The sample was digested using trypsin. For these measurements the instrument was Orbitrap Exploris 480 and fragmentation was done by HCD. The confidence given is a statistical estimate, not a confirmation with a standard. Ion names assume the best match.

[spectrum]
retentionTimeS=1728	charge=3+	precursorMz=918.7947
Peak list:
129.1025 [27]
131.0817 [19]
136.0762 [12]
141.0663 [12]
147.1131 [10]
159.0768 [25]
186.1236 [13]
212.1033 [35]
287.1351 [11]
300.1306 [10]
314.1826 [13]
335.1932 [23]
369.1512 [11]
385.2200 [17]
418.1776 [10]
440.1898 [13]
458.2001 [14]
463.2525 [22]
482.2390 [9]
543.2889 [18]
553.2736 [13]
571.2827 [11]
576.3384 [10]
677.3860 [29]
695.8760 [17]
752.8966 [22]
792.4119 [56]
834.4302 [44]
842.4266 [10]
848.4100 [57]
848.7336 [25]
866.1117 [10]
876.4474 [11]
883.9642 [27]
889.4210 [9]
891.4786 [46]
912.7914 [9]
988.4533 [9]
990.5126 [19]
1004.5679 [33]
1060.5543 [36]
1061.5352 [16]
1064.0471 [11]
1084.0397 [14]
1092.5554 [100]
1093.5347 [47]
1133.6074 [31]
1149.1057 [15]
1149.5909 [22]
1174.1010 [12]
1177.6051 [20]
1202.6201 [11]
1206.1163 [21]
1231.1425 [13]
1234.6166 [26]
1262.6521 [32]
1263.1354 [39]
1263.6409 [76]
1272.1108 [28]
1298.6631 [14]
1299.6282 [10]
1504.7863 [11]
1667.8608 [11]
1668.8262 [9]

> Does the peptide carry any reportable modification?
Yes. Modification(s): oxidation on M10.

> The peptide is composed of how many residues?
Its length is 27 residues.

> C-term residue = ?
It is lysine (K).

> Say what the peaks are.
y1 = 147.1131, y3 = 335.1932, y4 = 463.2525, y5 = 576.3384, y6 = 677.3860, y7 = 792.4119, y8 = 891.4786, y9 = 1004.5679, y10 = 1133.6074, y11 = 1262.6521, y12^2 = 695.8760, y13 = 1504.7863, y13^2 = 752.8966, y14 = 1667.8608, y14^2 = 834.4302, y15^2 = 883.9642, y17^2 = 990.5126, y18^2 = 1064.0471, y19^2 = 1092.5554, y20^2 = 1149.1057, y21^2 = 1177.6051, y22^2 = 1206.1163, y23^2 = 1234.6166, y24^2 = 1263.1354, y24^3 = 842.4266, y25^2 = 1298.6631, b2 = 159.0768, b4 = 287.1351, b7 = 458.2001, b8 = 571.2827, b12 = 988.4533, y1-18 = 129.1025, y19-64^2 = 1060.5543, y19-17^2 = 1084.0397, y23-64^2 = 1202.6201, y24-64^2 = 1231.1425, b2-18 = 141.0663, b3-18 = 212.1033, b7-18 = 440.1898, b8-18 = 553.2736, a2 = 131.0817, a8 = 543.2889, precursor-18^3 = 912.7914, internal GM[+15.9949]NV = 418.1776, immonium Y = 136.0762, y24^2 isotope = 1263.6409

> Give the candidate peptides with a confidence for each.
ASAGGGGIGM[+15.9949]NVVYNKEELVDTIQSTK (99%)